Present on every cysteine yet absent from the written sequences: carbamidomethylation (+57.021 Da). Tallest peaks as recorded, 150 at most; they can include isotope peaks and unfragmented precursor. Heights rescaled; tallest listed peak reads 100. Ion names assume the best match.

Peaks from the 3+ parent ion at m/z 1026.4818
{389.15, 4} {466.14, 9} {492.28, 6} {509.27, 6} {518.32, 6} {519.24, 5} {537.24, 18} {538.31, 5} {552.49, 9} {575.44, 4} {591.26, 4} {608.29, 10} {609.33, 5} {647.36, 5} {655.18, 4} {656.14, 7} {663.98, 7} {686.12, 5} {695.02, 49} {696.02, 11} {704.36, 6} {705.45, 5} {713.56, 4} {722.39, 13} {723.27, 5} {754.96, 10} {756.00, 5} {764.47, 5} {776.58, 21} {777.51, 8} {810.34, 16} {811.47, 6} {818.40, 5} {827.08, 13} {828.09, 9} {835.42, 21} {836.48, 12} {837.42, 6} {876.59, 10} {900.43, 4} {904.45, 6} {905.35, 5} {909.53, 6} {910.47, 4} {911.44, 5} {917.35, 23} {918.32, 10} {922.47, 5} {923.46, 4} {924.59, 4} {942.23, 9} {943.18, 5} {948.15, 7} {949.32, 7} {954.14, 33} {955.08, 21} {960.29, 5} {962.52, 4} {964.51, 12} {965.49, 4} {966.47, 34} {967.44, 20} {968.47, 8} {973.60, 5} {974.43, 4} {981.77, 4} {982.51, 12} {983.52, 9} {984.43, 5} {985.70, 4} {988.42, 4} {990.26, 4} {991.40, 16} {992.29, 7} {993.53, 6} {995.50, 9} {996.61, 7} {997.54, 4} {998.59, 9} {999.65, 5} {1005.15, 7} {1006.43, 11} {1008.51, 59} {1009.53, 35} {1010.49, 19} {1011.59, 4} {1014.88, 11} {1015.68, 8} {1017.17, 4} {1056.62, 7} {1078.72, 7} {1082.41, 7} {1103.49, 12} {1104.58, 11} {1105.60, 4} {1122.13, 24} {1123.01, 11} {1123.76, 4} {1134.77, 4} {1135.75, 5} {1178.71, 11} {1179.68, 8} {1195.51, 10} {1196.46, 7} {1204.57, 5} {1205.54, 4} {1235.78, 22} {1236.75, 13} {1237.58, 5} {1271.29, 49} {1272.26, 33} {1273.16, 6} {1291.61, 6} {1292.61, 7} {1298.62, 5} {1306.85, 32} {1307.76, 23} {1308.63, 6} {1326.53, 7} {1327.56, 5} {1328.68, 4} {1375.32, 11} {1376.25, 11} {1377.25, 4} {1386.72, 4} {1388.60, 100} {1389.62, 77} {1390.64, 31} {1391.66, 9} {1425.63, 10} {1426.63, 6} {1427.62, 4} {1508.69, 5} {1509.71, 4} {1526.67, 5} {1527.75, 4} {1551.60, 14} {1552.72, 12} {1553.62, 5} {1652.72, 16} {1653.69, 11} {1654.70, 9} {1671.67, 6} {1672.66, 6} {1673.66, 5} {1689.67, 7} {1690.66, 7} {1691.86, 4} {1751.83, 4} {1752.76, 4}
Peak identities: y3 at 389.15 | b4 at 466.14 | y4 at 518.32 | b5 at 537.24 | b5 isotope at 538.31 | y9^2+ at 552.49 | b6 at 608.29 | b6 isotope at 609.33 | y5 at 647.36 | y12^2+ at 695.02 | b7 at 722.39 | b7 isotope at 723.27 | b14-18^2+ at 754.96 | y13^2+ at 776.58 | y6 at 810.34 | y6 isotope at 811.47 | y14^2+ at 827.08 | b8 at 835.42 | b8 isotope at 836.48 | y15^2+ at 876.59 | y7 at 909.53 | y7 isotope at 910.47 | y24^3+ at 917.35 | b9 at 922.47 | y16^2+ at 942.23 | y8 at 966.47 | y8 isotope at 967.44 | y17^2+ at 998.59 | b10 at 1082.41 | y9 at 1103.49 | y9 isotope at 1104.58 | y19^2+ at 1122.13 | y20^2+ at 1178.71 | b11 at 1195.51 | b11 isotope at 1196.46 | y10 at 1204.57 | y10 isotope at 1205.54 | y21^2+ at 1235.78 | y22^2+ at 1271.29 | y11 at 1291.61 | y23^2+ at 1306.85 | b12 at 1326.53 | b12 isotope at 1327.56 | y24^2+ at 1375.32 | y12 at 1388.60 | y12 isotope at 1389.62 | b13 at 1425.63 | b13 isotope at 1426.63 | b14-18 at 1508.69 | b14-18 isotope at 1509.71 | b14 at 1526.67 | b14 isotope at 1527.75 | y13 at 1551.60 | y13 isotope at 1552.72 | y14 at 1652.72 | y14 isotope at 1653.69 | b15-18 at 1671.67 | b15 at 1689.67 | b15 isotope at 1690.66 | y15 at 1751.83 | y15 isotope at 1752.76
Putative IDs: {"AEQHAANLSCIMVTYPSTHGVYEETIR": "99%"}
Mods: only the fixed ones
Calculated monoisotopic mass: 3076.4383 Da
Bond coverage: 22 of 26
Measured neutral mass: 3076.424 Da

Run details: Proteolysis was carried out with trypsin. Mass spectrometer: LTQ Orbitrap Velos. Fragments were measured at unit resolution, so match them within 0.5 m/z.